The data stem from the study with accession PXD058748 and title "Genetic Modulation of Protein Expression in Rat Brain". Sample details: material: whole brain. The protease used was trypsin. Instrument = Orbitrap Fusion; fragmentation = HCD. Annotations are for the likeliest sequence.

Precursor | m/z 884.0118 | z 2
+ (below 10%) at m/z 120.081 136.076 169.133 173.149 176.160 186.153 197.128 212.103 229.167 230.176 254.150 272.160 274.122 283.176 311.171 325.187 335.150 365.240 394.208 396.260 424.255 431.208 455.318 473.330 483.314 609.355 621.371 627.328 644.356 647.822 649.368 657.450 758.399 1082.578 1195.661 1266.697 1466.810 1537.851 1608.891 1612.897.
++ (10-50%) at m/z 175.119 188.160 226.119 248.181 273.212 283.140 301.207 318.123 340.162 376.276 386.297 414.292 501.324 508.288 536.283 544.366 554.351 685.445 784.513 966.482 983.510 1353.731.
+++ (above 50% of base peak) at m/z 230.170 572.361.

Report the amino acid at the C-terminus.
Arginine (R)

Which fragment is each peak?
{"230.170": "tag ion", "572.361": "b4", "301.207": "b1", "983.510": "y9", "685.445": "b5", "501.324": "b3", "273.212": "a1", "784.513": "b6", "414.292": "b2", "175.119": "y1", "226.119": "PQ internal", "544.366": "a4", "386.297": "a2", "1353.731": "y13", "554.351": "b4-H2O", "340.162": "PQGG internal", "966.482": "y9-NH3", "283.140": "PQG internal", "318.123": "y2-NH3", "536.283": "PQGGPV internal", "1082.578": "y10", "483.314": "b3-H2O", "1195.661": "y11", "311.171": "GGPV internal", "254.150": "GPV internal", "657.450": "a5", "1266.697": "y12", "473.330": "a3", "335.150": "y2", "431.208": "y3-NH3", "758.399": "y7", "1466.810": "y14", "169.133": "VP-CO internal", "212.103": "GGP internal", "274.122": "LC[Carbamidomethyl] internal", "197.128": "VP internal", "627.328": "y5-NH3", "644.356": "y5", "272.160": "ISA internal", "325.187": "VPQ internal"}

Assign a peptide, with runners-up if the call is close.
[TMT6plex]-AISALVPQGGPVLC[Carbamidomethyl]R (99%)

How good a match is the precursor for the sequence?
Calculation gives m/z 884.0111, hence an error of +0.8 ppm.

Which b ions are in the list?
b1, b2, b3, b4, b5 and b6.

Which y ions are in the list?
y1, y2, y5, y7, y9, y10, y11, y12, y13 and y14.

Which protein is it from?
Metastasis-associated protein MTA1 (Mta1, Q62599), residues 268 to 282.